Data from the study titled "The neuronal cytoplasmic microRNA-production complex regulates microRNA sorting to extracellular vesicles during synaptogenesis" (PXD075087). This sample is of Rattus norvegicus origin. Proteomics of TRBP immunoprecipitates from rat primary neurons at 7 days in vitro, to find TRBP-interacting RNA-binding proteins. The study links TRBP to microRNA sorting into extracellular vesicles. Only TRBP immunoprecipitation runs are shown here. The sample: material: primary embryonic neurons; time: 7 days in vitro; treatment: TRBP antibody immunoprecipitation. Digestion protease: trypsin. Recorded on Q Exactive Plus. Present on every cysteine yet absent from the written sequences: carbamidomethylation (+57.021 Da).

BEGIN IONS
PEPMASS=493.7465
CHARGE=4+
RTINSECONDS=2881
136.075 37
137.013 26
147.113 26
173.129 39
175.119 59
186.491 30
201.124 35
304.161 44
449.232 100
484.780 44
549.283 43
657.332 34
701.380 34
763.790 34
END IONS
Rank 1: ESLTEVSETVAQHKEER, probability 0.90
Modifications: none; Formula: C81H134N24O33; Matched intensity: 60%; Backbone bonds with an ion: 5 of 16; Species: Rattus norvegicus
Annotated peaks: 173.129 -> internal SL-28, 175.119 -> y1, 201.124 -> internal SL, 304.161 -> y2, 449.232 -> y7^2, 549.283 -> y9^2, 657.332 -> y11^2